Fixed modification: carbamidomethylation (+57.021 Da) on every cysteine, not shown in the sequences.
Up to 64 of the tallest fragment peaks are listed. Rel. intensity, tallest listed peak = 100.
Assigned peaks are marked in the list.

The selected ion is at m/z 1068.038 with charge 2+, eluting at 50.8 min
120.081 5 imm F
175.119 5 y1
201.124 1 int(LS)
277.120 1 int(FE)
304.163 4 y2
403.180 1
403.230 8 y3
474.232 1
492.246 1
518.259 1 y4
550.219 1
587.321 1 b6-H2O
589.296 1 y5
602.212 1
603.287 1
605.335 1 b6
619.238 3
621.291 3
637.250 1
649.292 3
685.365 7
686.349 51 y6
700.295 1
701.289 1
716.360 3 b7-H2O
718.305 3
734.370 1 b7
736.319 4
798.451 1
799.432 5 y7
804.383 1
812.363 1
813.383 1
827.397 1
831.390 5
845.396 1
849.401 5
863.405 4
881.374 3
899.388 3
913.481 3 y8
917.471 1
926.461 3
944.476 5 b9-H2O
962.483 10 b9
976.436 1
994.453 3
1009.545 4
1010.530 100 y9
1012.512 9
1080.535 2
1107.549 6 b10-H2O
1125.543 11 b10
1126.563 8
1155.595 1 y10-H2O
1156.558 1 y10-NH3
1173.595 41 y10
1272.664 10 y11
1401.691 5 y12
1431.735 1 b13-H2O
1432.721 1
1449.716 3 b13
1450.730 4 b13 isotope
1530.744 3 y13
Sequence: LLSSGFEEVYPNLPADVQ[Deamidated]R
Match probability: 99%
Not ruled out: none found
Modifications: deamidation on Q18; Chemical formula: C96H147N23O32; Intensity explained: 76%; Bond coverage: 13 of 18; Protein: Ran-binding protein 6 (RANBP6, O60518); Position in protein: 77-95; Organism: Homo sapiens

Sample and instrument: This one is from Homo sapiens. The digestion used trypsin. Tandem mass spectra were obtained by HCD.